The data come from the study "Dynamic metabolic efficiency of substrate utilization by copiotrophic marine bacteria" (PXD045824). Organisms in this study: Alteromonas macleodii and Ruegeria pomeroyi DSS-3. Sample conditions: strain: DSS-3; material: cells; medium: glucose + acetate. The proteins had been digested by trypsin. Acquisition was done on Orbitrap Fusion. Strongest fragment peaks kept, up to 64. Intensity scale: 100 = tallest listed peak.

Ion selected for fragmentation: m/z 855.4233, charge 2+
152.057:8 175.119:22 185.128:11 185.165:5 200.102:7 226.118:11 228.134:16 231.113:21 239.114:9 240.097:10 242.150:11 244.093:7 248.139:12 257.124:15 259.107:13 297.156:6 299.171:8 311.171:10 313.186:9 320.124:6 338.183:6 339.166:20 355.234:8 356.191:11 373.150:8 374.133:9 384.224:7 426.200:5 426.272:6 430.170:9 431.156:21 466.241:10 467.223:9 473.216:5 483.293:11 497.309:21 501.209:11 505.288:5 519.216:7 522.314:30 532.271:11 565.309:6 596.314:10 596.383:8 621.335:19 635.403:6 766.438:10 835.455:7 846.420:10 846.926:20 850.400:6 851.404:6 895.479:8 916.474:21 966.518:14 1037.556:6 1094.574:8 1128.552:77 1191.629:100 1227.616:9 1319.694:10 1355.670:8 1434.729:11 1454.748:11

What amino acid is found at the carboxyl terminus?
Arginine (R).

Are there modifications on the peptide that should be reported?
No, none.

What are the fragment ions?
{"175.12": "y1", "522.31": "y4", "635.40": "y5", "766.44": "y6", "895.48": "y7", "966.52": "y8", "1037.56": "y9", "1094.57": "y10", "1191.63": "y11", "596.31": "y11 2+", "1319.69": "y13", "1434.73": "y14", "519.22": "b5", "505.29": "y4-NH3", "259.11": "b2-NH3", "373.15": "b3-H2O", "374.13": "b3-NH3", "430.17": "b4-H2O", "431.16": "b4-NH3", "501.21": "b5-H2O", "248.14": "a2", "846.42": "p-H2O 2+", "200.10": "int(GAA)", "226.12": "int(GAP)", "244.09": "int(DGA)", "297.16": "int(APGA)", "320.12": "int(FDG)", "426.20": "int(PGAAE)", "846.93": "p-H2O 2+ 13C"}

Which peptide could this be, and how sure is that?
QFDGAPGAAEMLPHIR [near certain, 99%]
Probably mixed in: QQVQVPDGLVDEVER, 2+, precursor 855.93. Ions: b2 257.12, b3 356.19, y4 532.27, y8 916.47, y10 1128.55, y11 1227.62, y12 1355.67, y13 1454.75